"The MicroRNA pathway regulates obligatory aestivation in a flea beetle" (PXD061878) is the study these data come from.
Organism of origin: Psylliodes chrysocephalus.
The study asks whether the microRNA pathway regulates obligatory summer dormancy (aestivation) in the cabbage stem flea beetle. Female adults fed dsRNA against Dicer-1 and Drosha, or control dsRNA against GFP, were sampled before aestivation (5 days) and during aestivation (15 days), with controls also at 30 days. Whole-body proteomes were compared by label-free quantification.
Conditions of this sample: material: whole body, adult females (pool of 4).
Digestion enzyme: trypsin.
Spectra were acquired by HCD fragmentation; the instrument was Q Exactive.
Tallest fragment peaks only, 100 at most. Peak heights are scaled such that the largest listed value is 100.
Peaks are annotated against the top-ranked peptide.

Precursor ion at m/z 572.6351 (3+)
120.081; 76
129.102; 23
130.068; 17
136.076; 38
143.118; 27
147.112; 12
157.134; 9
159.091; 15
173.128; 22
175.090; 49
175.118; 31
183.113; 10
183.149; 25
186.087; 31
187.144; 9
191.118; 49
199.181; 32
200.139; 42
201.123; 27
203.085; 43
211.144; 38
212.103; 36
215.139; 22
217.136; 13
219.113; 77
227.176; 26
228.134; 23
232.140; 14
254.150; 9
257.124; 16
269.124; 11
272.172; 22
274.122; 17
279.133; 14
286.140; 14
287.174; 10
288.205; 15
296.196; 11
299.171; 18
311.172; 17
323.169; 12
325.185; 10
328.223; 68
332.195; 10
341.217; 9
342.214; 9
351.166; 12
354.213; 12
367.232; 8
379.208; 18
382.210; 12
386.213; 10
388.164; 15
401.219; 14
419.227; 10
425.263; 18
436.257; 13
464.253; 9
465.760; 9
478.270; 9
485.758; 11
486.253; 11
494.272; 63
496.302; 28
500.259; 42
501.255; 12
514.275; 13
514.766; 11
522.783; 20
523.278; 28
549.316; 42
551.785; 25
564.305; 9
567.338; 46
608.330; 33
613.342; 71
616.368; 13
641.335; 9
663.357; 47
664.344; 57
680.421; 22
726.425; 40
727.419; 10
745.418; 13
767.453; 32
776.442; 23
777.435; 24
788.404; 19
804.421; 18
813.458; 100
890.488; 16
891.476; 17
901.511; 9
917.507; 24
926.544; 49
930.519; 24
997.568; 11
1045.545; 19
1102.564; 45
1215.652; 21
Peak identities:
imm. Y 136.076
a2 175.090
y1 175.118
b2 203.085
int(AAN) 257.124
b3 274.122
int(LGD) 286.140
y2 288.205
int(ANI) 299.171
int(NIL) 341.217
b4 388.164
y3 425.263
y8++ 465.760
y4 496.302
b5 501.255
y9-H2O++ 514.275
y9-NH3++ 514.766
y9++ 523.278
y10++ 551.785
y5 567.338
y11++ 608.330
y6 680.421
y7 767.453
y8 930.519
y9 1045.545
y10 1102.564
y11 1215.652
Putative peptide: MAANILGDYSLAAHIR [99%]
PTMs: none | Molecular formula: C75H122N22O22S | Intensity explained: 27% | Cleavages seen: 14 of 15 | From protein: Uncharacterized protein (PSYICH_LOCUS7784, A0A9P0GAI8) | Neutral mass: 1714.883 Da | Residues whose order the peaks leave open: M1-A2